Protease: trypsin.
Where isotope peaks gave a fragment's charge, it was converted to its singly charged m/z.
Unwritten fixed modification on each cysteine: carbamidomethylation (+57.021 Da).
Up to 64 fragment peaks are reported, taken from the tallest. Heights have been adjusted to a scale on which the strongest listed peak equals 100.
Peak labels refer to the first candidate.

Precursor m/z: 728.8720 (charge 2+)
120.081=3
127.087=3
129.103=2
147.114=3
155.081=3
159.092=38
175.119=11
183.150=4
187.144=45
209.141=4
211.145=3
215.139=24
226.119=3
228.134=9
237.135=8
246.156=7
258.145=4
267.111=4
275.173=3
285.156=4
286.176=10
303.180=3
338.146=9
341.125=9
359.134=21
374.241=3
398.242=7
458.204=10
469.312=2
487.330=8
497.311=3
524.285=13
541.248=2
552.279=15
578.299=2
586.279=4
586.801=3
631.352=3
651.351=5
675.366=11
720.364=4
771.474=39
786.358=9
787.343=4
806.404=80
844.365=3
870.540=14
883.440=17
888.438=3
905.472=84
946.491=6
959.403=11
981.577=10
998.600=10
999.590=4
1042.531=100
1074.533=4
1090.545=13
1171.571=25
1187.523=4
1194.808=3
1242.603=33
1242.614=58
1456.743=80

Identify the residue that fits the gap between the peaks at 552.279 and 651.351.
Here the gap is 99.072, a match for valine (V) with its residue mass of 99.068.

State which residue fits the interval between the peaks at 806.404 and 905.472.
The interval measures 99.068 and matches valine (V), residue mass 99.068.

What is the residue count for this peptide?
Its length is 12 residues.

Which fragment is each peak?
y1+ 175.12
a2+ 187.14
int. HV-CO 209.14
b2+ 215.14
int. HV 237.14
int. EH 267.11
b3+ 286.18
int. AEH 338.15
a5+ 524.29
b5+ 552.28
b6+ 651.35
y5+ 675.37
precursor-NH3++ 720.36
y6+ 806.40
y7-NH3+ 888.44
y7+ 905.47
y8+ 1042.53
y9+ 1171.57
y10+ 1242.60
precursor+ 1456.74

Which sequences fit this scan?
TIAEHVMNCILR 99%

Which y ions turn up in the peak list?
y1, y5, y6, y7, y8, y9 and y10.

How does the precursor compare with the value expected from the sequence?
-2.2 ppm, based on a calculated m/z of 728.8736.

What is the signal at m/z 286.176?
The ion at m/z 286.176 is b3+, corresponding to the first 3 residues (TIA), charge 1+.

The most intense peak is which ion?
It is y8+ at m/z 1042.531: the last 8 residues (HVMNCILR), charge 1+.